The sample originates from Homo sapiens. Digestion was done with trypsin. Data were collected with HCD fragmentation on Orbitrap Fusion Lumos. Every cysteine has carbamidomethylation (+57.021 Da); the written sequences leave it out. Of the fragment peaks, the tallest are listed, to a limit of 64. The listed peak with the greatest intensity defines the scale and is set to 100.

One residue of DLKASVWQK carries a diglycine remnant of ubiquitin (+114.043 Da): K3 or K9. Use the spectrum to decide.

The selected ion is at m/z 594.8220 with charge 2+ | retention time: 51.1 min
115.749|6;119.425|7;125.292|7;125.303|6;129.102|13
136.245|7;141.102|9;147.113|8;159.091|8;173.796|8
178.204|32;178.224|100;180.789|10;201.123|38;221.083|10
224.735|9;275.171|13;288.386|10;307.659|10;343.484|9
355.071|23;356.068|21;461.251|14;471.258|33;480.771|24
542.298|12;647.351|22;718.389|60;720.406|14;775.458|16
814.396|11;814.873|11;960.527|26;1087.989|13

It sits on K3: DLK[GG]ASVWQK. Ion(s) b3 at 471.258, y5 at 647.351 and y6 at 718.389: match for K3, no match for K9.

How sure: 99%
What each peak is:
  718.389 y6
  201.123 a2
  471.258 b3
  960.527 y7
  480.771 y7++
  647.351 y5
  461.251 y3
  129.102 y1-H2O
  275.171 y2
  542.298 b4
  147.113 y1
  159.091 W immonium